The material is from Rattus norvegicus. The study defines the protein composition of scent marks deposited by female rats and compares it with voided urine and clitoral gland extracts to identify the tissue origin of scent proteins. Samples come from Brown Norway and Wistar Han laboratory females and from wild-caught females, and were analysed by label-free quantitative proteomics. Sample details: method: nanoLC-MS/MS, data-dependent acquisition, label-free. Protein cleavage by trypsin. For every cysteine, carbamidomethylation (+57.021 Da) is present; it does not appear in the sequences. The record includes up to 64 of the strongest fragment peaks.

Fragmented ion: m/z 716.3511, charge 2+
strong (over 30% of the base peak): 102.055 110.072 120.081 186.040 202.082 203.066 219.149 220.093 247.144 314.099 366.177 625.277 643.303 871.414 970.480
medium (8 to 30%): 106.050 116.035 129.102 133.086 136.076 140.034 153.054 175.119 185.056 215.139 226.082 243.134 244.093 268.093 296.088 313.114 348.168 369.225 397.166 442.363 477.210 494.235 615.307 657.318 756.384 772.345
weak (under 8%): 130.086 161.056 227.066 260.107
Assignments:
- 106.050: y1
- 220.093: y2
- 247.144: b2
- 643.303: b5
- 756.384: b6
- 871.414: b7
- 970.480: b8
- 202.082: y2-H2O
- 203.066: y2-NH3
- 219.149: a2
- 615.307: a5
- 215.139: int(LE-CO)
- 226.082: int(EN-H2O)
- 243.134: int(LE)
- 244.093: int(EN)
- 260.107: int(MQ)
- 366.177: int(HID)
- 397.166: int(MQH)
- 494.235: int(QHID)
- 102.055: imm. E
- 110.072: imm. H
- 120.081: imm. F
ID: VFMQHIDVLENS (confidence 99%)
Molecular formula: C63H98N16O20S
Mass error: +0.9 ppm
Matched intensity: 69%
Backbone bonds with an ion: 7 of 11
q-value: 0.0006
Neutral mass: 1430.688 Da